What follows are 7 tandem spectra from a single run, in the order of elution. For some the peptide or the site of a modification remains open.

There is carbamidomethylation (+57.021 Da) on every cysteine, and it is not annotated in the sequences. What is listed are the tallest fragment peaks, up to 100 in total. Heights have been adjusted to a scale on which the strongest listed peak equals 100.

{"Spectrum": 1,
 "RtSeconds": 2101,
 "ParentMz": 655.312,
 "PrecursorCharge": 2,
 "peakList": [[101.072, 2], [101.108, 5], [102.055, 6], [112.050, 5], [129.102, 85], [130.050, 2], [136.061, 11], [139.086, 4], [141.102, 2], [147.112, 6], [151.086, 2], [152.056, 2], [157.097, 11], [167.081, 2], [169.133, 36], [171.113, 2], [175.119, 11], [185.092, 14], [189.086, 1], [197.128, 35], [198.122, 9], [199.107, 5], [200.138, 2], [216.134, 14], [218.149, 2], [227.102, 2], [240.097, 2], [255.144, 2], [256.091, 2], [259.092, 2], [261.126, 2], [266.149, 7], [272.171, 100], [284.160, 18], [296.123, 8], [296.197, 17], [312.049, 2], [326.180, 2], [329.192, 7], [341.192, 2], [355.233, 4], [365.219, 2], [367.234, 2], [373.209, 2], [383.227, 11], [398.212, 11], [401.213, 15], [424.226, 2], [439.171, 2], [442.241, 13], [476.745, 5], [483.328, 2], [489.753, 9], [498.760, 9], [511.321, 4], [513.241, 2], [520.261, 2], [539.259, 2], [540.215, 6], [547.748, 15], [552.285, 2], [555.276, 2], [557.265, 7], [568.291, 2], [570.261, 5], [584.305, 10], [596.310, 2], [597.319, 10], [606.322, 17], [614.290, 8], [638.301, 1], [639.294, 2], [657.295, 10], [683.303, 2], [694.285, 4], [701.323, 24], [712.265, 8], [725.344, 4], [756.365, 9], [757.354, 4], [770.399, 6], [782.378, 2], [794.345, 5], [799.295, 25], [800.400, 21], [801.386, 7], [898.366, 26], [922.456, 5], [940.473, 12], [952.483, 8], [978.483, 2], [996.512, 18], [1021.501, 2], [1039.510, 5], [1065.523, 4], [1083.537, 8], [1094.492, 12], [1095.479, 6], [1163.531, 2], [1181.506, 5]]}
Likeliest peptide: KSPVVSGDTS[Phospho]PR, secure, 99%
Termini: one end was not made by the enzyme | Order not shown by the fragments: P3-V4, G7-D8
Peak assignments: {"101.108": "a1+", "157.097": "int. SP-CO", "167.081": "int. SP-H2O", "169.133": "int. PV-CO", "175.119": "y1+", "185.092": "int. SP", "197.128": "int. PV", "198.122": "b2-H2O+", "199.107": "b2-NH3+", "216.134": "b2+", "255.144": "y2-NH3+", "266.149": "int. SPV-H2O", "272.171": "y2+", "284.160": "int. SPV", "296.197": "int. PVV", "341.192": "y3-H3PO4+", "383.227": "int. SPVV", "439.171": "y3+", "442.241": "y4-H3PO4+", "483.328": "a5+", "498.760": "y10-H3PO4++", "511.321": "b5+", "540.215": "y4+", "547.748": "y10++", "555.276": "int. PVVSGD", "557.265": "y5-H3PO4+", "606.322": "prec-H3PO4++", "614.290": "y6-H3PO4+", "701.323": "y7-H3PO4+", "712.265": "y6+", "770.399": "b8+", "799.295": "y7+", "800.400": "y8-H3PO4+", "898.366": "y8+", "940.473": "b10-H3PO4+", "996.512": "y10-H3PO4+", "1083.537": "y11-H3PO4+", "1094.492": "y10+", "1181.506": "y11+"}

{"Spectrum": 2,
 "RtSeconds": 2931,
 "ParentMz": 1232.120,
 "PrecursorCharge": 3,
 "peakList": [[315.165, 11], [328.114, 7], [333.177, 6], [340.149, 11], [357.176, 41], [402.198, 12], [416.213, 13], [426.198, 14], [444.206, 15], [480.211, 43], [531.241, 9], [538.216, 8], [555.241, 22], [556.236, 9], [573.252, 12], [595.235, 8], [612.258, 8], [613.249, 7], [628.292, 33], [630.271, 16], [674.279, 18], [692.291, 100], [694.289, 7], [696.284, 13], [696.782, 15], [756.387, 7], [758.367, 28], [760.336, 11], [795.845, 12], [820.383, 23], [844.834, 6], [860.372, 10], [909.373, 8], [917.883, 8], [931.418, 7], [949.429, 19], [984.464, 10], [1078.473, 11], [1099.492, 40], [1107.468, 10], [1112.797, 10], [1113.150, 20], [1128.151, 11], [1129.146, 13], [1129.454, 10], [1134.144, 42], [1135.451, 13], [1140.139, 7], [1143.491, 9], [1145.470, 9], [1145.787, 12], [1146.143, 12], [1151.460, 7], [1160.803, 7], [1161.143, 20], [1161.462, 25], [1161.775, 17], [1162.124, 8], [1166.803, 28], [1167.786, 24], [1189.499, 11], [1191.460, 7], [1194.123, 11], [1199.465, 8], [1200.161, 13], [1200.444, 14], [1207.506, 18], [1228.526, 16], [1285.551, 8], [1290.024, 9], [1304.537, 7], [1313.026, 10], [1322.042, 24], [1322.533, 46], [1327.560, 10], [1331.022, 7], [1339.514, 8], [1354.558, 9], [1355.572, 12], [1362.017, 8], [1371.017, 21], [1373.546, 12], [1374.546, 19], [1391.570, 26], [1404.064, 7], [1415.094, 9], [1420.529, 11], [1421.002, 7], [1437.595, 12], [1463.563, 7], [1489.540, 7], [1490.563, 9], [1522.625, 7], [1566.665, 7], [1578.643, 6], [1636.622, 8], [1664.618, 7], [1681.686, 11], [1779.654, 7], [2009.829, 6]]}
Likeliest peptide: NLESEGKPEDEGS[Phospho]T[Phospho]EDEAKS[Phospho]DEEEKPDM[Oxidation]EGK, secure, 98%
Order not shown by the fragments: N1-E3, P8-E9, S13-D16, A18-K19, E29-K31
Peak assignments: {"315.165": "y3-H2O+", "333.177": "y3+", "340.149": "b3-NH3+", "357.176": "b3+", "402.198": "int. SEGK", "416.213": "a4+", "426.198": "b4-H2O+", "444.206": "b4+", "480.211": "y4+", "531.241": "y5-CH4SO+", "555.241": "b5-H2O+", "573.252": "b5+", "595.235": "y5+", "612.258": "b6-H2O+", "613.249": "b6-NH3+", "628.292": "y6-CH4SO+", "630.271": "b6+", "674.279": "y6-H2O+", "692.291": "y6+", "696.284": "y12-H3PO4++", "696.782": "y12-H3PO4++ M+1", "756.387": "y7-CH4SO+", "758.367": "b7+", "760.336": "y13-H3PO4++", "795.845": "y14-H3PO4++", "820.383": "y7+", "844.834": "y14++", "860.372": "y15-H3PO4++", "909.373": "y15++", "917.883": "y16-H3PO4++", "931.418": "y8-H2O+", "949.429": "y8+", "984.464": "b9+", "1078.473": "y9+", "1099.492": "b10+", "1189.499": "y10-H2O+", "1199.465": "prec-H3PO4+++", "1207.506": "y10+", "1228.526": "b11+", "1285.551": "b12+", "1304.537": "y11-H2O+", "1322.533": "y11+", "1354.558": "b13-H3PO4+", "1355.572": "b13-H3PO4+ M+1", "1391.570": "y12-H3PO4+", "1489.540": "y12+", "1664.618": "b15-H3PO4+", "1779.654": "b16-H3PO4+"}

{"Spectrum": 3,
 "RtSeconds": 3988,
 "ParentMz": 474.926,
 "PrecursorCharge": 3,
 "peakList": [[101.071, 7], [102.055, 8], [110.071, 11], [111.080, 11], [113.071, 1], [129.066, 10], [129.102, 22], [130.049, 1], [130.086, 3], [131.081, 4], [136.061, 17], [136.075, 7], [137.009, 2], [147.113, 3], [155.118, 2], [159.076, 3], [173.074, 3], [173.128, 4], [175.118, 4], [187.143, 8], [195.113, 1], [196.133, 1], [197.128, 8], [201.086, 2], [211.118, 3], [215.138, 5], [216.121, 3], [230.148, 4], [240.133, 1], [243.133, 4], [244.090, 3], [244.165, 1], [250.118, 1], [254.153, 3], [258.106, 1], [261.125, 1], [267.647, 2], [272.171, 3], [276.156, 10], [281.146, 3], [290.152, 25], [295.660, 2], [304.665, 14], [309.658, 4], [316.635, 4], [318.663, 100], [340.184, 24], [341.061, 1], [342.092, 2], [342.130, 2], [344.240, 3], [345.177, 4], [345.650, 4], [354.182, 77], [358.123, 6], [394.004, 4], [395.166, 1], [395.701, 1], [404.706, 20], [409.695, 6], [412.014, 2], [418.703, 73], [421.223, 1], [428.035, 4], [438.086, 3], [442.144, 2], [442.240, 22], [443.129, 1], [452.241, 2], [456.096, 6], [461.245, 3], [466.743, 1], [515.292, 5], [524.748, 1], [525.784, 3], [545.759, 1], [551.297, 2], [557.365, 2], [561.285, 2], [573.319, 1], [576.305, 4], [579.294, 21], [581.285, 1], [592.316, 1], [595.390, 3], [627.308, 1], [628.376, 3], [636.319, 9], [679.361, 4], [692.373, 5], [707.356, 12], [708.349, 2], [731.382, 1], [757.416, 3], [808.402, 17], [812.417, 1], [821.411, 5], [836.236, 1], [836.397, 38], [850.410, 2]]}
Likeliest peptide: GTITTKELGTVM[Oxidation]R, favoured, 65%
Peak assignments: {"102.055": "immonium E", "131.081": "a2+", "159.076": "b2+", "175.118": "y1+", "211.118": "y3++", "244.165": "a3+", "254.153": "b3-H2O+", "281.146": "y5-H2O++", "290.152": "y5++", "421.223": "y3+", "442.240": "b9-H2O++", "466.743": "y8-NH3++", "515.292": "y5-CH4SO+", "525.784": "y9++", "561.285": "y5-H2O+", "576.305": "y10++", "579.294": "y5+", "628.376": "y6-CH4SO+", "692.373": "y6+", "731.382": "b7+", "757.416": "y7-CH4SO+", "821.411": "y7+"}

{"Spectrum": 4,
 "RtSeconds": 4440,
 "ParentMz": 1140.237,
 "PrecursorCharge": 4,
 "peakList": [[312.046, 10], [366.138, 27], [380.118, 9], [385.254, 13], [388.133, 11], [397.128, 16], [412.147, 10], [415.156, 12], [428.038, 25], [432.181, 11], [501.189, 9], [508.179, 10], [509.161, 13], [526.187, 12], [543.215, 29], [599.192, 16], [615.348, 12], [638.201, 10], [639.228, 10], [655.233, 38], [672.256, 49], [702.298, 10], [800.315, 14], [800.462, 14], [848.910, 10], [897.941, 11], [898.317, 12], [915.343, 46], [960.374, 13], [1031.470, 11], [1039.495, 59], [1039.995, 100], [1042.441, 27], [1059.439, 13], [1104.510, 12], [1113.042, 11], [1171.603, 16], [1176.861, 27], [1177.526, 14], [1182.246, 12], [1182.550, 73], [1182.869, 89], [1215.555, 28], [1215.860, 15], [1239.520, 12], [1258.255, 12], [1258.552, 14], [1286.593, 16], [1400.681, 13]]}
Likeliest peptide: DQGNQEQDPNIS[Phospho]NGEEEEEKEPGEVGTHNDNQEGKTELPR selected as M+1, uncertain, 50%; alternatively DQGNQEQDPNIS[Phospho]N[Deamidated]GEEEEEKEPGEVGTHNDNQEGKTELPR, outside chance, 35%
Peak assignments, assuming the first: {"385.254": "y3+", "388.133": "int. EEE", "415.156": "b4+", "501.189": "int. QEQD", "526.187": "b5-NH3+", "543.215": "b5+", "615.348": "y5+", "655.233": "b6-NH3+", "672.256": "b6+", "800.315": "b7+", "800.462": "y7+", "897.941": "y16++", "898.317": "b8-NH3+", "915.343": "b8+", "1039.495": "y19++", "1039.995": "y19++ M+1", "1171.603": "y10+", "1239.520": "b11+", "1400.681": "y12+"}

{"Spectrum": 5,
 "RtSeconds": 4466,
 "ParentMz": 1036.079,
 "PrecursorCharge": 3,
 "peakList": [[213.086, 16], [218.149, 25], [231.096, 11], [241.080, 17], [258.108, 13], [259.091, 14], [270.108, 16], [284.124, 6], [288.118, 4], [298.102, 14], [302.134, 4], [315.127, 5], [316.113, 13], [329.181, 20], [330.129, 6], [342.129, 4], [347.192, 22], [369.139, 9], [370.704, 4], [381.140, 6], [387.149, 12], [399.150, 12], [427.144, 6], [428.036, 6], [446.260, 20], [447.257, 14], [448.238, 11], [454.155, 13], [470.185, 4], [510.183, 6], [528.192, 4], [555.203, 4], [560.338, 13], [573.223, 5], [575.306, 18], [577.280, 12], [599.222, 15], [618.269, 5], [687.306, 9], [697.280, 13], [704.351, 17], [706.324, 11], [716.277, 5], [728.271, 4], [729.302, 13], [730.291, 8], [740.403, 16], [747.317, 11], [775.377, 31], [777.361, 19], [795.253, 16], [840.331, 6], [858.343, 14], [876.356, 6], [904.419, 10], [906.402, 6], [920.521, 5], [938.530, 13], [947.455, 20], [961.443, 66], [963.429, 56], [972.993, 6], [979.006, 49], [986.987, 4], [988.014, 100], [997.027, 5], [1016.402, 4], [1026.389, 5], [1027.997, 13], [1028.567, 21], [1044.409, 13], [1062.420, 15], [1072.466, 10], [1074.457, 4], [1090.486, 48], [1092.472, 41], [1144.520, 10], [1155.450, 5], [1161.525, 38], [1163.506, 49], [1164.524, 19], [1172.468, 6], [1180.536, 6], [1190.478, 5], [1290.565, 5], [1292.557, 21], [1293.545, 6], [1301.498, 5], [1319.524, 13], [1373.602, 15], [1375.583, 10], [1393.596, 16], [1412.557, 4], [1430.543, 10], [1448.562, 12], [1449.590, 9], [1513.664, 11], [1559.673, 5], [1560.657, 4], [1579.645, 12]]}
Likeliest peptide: EGSSEKEEGEQEEGET[Phospho]EAEGEAEEVEAK selected as M+1, secure, 99%
Order not shown by the fragments: E1-K6, G9-E10, G14-T16, A27-K28
Peak assignments: {"218.149": "y2+", "258.108": "int. AEG", "298.102": "int. EEG-H2O", "315.127": "int. GEQ", "316.113": "int. EEG", "329.181": "y3-H2O+", "330.129": "int. EAE", "347.192": "y3+", "369.139": "int. EQE-H2O", "387.149": "int. EQE", "446.260": "y4+", "575.306": "y5+", "618.269": "b6+", "704.351": "y6+", "716.277": "b13-NH3++", "729.302": "b7-H2O+", "730.291": "b7-NH3+", "747.317": "b7+", "775.377": "y7+", "858.343": "b8-H2O+", "876.356": "b8+", "904.419": "y8+", "961.443": "y9+", "1044.409": "b10-H2O+", "1062.420": "b10+", "1090.486": "y10+", "1161.525": "y11+", "1172.468": "b11-H2O+", "1190.478": "b11+", "1290.565": "y12+", "1301.498": "b12-H2O+", "1319.524": "b12+", "1373.602": "y13-H3PO4+", "1430.543": "b13-H2O+", "1448.562": "b13+", "1559.673": "y15-H3PO4+"}

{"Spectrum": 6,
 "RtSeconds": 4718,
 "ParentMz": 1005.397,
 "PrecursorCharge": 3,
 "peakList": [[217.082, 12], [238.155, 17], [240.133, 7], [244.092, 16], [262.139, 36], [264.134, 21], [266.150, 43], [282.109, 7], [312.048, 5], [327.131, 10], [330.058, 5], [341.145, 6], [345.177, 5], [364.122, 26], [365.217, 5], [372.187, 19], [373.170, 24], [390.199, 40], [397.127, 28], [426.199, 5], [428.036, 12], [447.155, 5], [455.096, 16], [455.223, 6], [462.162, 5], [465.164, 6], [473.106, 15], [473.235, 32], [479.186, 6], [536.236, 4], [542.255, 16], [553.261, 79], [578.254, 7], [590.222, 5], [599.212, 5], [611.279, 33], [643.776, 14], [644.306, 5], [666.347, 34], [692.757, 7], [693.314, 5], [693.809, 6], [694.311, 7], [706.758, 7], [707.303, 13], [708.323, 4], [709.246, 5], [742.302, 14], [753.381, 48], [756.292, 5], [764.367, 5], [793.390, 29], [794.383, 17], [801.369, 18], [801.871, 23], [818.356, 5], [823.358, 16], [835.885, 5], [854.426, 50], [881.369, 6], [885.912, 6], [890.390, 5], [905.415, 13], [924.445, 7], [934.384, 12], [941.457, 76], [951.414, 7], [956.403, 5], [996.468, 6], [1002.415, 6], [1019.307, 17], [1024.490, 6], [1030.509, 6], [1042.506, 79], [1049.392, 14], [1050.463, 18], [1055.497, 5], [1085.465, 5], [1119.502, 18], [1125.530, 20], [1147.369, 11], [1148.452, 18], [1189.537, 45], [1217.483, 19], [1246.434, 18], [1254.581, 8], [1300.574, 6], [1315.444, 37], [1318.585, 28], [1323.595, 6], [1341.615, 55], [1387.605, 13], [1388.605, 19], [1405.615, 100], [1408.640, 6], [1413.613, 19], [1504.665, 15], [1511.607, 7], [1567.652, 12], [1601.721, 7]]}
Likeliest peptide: SEKQS[Phospho]S[Phospho]PDQVS[Phospho]PVSEM[Oxidation]TSTSLYQDK, secure, 98%
Order not shown by the fragments: S1-E2, S5-D8, P12-V13, D24-K25
Peak assignments: {"217.082": "b2+", "244.092": "int. DQ", "262.139": "y2+", "341.145": "int. PDQ", "345.177": "b3+", "372.187": "y3-H2O+", "373.170": "y3-NH3+", "390.199": "y3+", "455.223": "b4-H2O+", "465.164": "int. SEM[Oxidation]T", "473.235": "b4+", "536.236": "y4-NH3+", "542.255": "b5-H3PO4+", "553.261": "y4+", "666.347": "y5+", "694.311": "y12-H2O++", "706.758": "b12-H3PO4++", "709.246": "b6-H3PO4+", "753.381": "y6+", "756.292": "b13-H3PO4++", "801.369": "y14++", "801.871": "y14++ M+1", "835.885": "y15-H3PO4++", "854.426": "y7+", "941.457": "y8+", "1019.307": "b8+", "1024.490": "y9-H2O+", "1042.506": "y9+", "1049.392": "b9-H3PO4+", "1147.369": "b9+", "1148.452": "b10-H3PO4+", "1189.537": "y10+", "1246.434": "b10+", "1254.581": "y11-CH4SO+", "1300.574": "y11-H2O+", "1318.585": "y11+", "1341.615": "y12-CH4SO+", "1387.605": "y12-H2O+", "1388.605": "y12-H2O+ M+1", "1405.615": "y12+", "1601.721": "y14+"}

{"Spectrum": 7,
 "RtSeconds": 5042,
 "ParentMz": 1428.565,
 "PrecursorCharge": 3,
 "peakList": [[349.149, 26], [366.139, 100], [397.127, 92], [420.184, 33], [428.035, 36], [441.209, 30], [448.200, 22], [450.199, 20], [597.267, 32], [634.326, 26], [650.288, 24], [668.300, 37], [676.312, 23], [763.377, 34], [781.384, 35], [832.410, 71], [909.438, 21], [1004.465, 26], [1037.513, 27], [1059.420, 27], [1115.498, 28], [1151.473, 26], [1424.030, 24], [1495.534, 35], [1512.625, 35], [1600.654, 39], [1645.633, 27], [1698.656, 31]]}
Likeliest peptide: FTGYQAIQQQSSSETEGEGGNTADAS[Phospho]S[Phospho]EEEGDRVEEDGK selected as M+1, outside chance, 10%; alternatively FTGYQAIQQQS[Phospho]SSETEGEGGNTADASS[Phospho]EEEGDRVEEDGK selected as M+1, outside chance, 5%; alternatively FTGYQAIQQQSSS[Phospho]ETEGEGGNTADASS[Phospho]EEEGDRVEEDGK selected as M+1, outside chance, 5%; alternatively FTGYQAIQQQSS[Phospho]SETEGEGGNTADASS[Phospho]EEEGDRVEEDGK selected as M+1, outside chance, 5%
Peak assignments, assuming the first: {"349.149": "int. GYQ", "420.184": "int. GYQA", "448.200": "y4+", "450.199": "int. TGYQ", "597.267": "b5+", "650.288": "b6-H2O+", "668.300": "b6+", "676.312": "y6+", "763.377": "b7-H2O+", "781.384": "b7+", "832.410": "y7+", "909.438": "b8+", "1004.465": "y9+", "1037.513": "b9+", "1115.498": "y10-H2O+", "1698.656": "y15-H3PO4+"}

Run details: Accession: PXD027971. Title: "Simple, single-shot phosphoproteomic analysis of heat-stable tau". Species in the dataset: Macaca mulatta and Rattus norvegicus. Conditions of this sample: material: dorsolateral prefrontal cortex; time: 28.6 years of age; age group: aged; extract: heat-stable fraction, TiO2 phosphopeptide enrichment. The proteins had been digested by trypsin. Which instrument? Q Exactive.